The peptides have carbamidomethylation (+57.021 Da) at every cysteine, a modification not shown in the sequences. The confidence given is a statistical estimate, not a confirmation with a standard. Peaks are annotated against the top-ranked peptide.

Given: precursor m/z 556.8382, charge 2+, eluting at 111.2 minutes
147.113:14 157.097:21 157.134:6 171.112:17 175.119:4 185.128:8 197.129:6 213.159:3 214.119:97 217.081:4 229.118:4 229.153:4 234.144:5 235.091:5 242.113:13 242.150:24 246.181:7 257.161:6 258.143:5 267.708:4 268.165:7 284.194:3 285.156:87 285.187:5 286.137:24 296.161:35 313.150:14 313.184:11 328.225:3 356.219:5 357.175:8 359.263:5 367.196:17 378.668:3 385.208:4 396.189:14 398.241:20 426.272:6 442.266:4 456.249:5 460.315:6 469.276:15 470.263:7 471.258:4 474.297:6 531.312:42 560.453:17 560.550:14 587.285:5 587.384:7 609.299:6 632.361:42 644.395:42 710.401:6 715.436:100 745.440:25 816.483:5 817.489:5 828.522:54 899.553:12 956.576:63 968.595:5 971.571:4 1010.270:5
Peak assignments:
715.44  y7
214.12  b2
285.16  b3
956.58  y10
828.52  y8
644.40  y6
531.31  y5
242.15  GAI internal
157.10  b1
398.24  b4
171.11  IG internal
469.28  b5
147.11  y1
899.55  y9
313.18  GAIA internal
185.13  AI internal
357.18  AIGD internal
246.18  y2
257.16  a3
157.13  AI-CO internal
474.30  y4
359.26  y3
385.21  GDLV internal
229.12  DL internal
229.15  y2-NH3
213.16  LV internal
Likeliest peptide: [Carbamyl]-IGAIAIGDLVK 0.99
Modified residues: carbamylation on the N-terminus
Formula: C50H89N13O15
Monoisotopic mass: 1111.6601 Da
Protein match: T-complex protein 1 subunit beta (CCT2, P78371)
Protein positions: 30-40
Species: Homo sapiens
Neutral mass: 1111.662 Da
Order not fixed by the main ion series: none

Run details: Species of origin: Homo sapiens. Conditions of this sample: strain: NB4; material: cells; medium: RPMI-1640; method: label-free nanoLC-MS/MS, Q Exactive, Top10 HCD. The spectra were recorded with HCD fragmentation.